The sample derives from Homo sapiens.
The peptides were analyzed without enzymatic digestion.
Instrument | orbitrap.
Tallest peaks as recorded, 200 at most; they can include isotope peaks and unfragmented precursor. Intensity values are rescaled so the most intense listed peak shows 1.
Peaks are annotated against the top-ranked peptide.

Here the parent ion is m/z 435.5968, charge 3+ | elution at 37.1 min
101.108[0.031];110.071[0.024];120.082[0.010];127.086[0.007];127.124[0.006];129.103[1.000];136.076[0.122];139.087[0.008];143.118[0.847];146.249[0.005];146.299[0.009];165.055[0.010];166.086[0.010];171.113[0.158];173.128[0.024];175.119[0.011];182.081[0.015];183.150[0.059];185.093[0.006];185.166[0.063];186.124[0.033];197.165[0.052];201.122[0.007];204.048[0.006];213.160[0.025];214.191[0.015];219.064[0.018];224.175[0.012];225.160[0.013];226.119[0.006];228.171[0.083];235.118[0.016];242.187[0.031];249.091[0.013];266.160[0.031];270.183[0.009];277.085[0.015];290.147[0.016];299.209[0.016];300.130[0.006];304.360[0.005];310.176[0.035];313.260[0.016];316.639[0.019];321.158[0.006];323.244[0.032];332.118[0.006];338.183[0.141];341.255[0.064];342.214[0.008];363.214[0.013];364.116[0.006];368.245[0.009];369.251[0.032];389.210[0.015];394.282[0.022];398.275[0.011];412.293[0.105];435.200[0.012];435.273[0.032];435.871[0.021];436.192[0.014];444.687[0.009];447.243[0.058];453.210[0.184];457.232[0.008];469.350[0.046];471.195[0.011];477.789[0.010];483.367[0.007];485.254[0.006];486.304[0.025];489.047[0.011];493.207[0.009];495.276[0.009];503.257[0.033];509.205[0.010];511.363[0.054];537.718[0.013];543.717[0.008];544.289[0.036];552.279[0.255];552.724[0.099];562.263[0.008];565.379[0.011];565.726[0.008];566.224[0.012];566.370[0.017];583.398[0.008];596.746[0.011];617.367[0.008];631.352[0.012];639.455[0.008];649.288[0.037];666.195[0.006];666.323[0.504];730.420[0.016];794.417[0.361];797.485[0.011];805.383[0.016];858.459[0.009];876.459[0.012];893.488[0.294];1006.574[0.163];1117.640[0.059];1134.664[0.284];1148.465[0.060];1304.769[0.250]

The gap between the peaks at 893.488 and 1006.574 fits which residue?
With a residue mass of 113.084, leucine or isoleucine (L/I) matches the gap of 113.086.

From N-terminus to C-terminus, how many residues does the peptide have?
11 amino acid residues.

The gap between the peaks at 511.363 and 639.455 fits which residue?
Delta = 128.092; match: lysine (K) (residue mass 128.095).

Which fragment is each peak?
ion	m/z
y1	182.081
y2	338.183
y3	453.210
y4	552.279
y5	666.323
y6	794.417
y7	893.488
y7²⁺	447.243
y8	1006.574
y9	1134.664
y10²⁺	617.367
b2	171.113
b3	299.209
b4	412.293
b5	511.363
b6	639.455
y2-NH3	321.158
y3-H2O	435.200
y7-NH3	876.459
y8-NH3²⁺	495.276
y9-NH3	1117.640
b4-H2O	394.282
b7-H2O²⁺	368.245
a2	143.118
a5	483.367
precursor	1304.769
internal IV-CO	185.166
internal IV	213.160
internal KI-CO	214.191
internal VK	228.171
internal KI	242.187
internal VKI	341.255
internal VKN	342.214
internal KIVK	469.350
imm K	101.108
imm Y	136.076

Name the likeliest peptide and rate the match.
AVKIVKNVDRY (99%)

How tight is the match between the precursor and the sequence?
Compared with the calculated m/z (435.5943), the error amounts to +5.6 ppm.

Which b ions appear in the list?
b2, b3, b4, b5 and b6.

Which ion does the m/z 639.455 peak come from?
m/z 639.455 is b6: the first 6 residues (AVKIVK), charge 1+.